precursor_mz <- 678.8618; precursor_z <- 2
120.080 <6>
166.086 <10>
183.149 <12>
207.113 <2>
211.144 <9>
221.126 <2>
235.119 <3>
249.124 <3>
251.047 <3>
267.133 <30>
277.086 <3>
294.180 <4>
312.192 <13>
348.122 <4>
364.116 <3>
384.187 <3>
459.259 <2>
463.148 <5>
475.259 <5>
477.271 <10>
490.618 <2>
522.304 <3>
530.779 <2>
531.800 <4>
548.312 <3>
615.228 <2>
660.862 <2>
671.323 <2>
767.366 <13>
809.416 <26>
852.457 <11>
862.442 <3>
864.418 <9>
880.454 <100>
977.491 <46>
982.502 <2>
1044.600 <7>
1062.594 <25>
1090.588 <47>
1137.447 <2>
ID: LPREPSEAPITF
Probability correct: 0.99
PTMs: none | Calculated mass: 1355.7085 Da | Precursor error: +0.4 ppm | Share of listed intensity explained: 71% | Cleavages seen: 5 of 11 | Source protein: Protein ecdysoneless homolog (ECD, O95905) | Organism: Homo sapiens | Order taken from the database: L1-P2, R3-E7, P9-I10
Fragment ions:
120.080 <6> "imm F"
166.086 <10> "y1"
183.149 <12> "a2"
207.113 <2> "unassigned"
211.144 <9> "b2"
221.126 <2> "unassigned"
235.119 <3> "unassigned"
249.124 <3> "y2-H2O"
251.047 <3> "unassigned"
267.133 <30> "y2"
277.086 <3> "unassigned"
294.180 <4> "int. PIT-H2O"
312.192 <13> "int. PIT"
348.122 <4> "unassigned"
364.116 <3> "unassigned"
384.187 <3> "unassigned"
459.259 <2> "y4-H2O"
463.148 <5> "unassigned"
475.259 <5> "unassigned"
477.271 <10> "y4"
490.618 <2> "unassigned"
522.304 <3> "unassigned"
530.779 <2> "unassigned"
531.800 <4> "unassigned"
548.312 <3> "y5"
615.228 <2> "unassigned"
660.862 <2> "unassigned"
671.323 <2> "unassigned"
767.366 <13> "unassigned"
809.416 <26> "b7"
852.457 <11> "a8"
862.442 <3> "b8-H2O"
864.418 <9> "unassigned"
880.454 <100> "b8"
977.491 <46> "unassigned"
982.502 <2> "unassigned"
1044.600 <7> "unassigned"
1062.594 <25> "a10"
1090.588 <47> "b10"
1137.447 <2> "unassigned"

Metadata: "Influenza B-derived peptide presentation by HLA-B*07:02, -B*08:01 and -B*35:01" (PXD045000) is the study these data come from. Biological source: Homo sapiens. Cryomilled cell lysis, HLA-I immunoaffinity purification with W6/32, acid elution, RP-HPLC fractionation pooled into 9 pools, iRT peptides spiked; DDA LC-MS/MS on Q Exactive Plus. Experimental condition: strain: C1R.B*07:02; material: B-lymphoblastoid cells; genotype: transfected with HLA-B*07:02; treatment: uninfected; extract: HLA class I peptides immunopurified with W6/32 antibody; fraction: pool 1. Digestion protocol: none (no protease).